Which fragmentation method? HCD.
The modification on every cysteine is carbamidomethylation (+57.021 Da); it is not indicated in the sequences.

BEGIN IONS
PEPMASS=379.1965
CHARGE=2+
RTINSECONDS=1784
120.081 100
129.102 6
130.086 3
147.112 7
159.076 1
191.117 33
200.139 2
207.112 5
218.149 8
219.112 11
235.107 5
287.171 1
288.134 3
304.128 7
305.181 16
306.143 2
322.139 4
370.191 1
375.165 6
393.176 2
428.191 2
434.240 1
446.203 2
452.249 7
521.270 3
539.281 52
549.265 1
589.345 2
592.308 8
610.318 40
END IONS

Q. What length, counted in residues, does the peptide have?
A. 7 amino acid residues.

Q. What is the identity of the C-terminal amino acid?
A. K (lysine).

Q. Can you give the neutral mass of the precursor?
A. 756.378 Da; that is (m/z − 1.00728) times 2.

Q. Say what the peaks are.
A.
- 120.081: immonium F
- 129.102: y1-H2O
- 130.086: y1-NH3
- 147.112: y1
- 159.076: internal AS
- 191.117: a2
- 200.139: y2-H2O
- 207.112: internal SF-CO
- 218.149: y2
- 219.112: b2
- 235.107: internal SF
- 287.171: y3-H2O
- 288.134: b3-H2O
- 304.128: internal SFS-H2O
- 305.181: y3
- 306.143: b3
- 322.139: internal SFS
- 370.191: prec-H2O++
- 393.176: internal ASFS
- 434.240: y4-H2O
- 452.249: y4
- 521.270: y5-H2O
- 539.281: y5
- 592.308: y6-H2O
- 610.318: y6

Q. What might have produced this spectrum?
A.
* FASFSAK	confident, 99%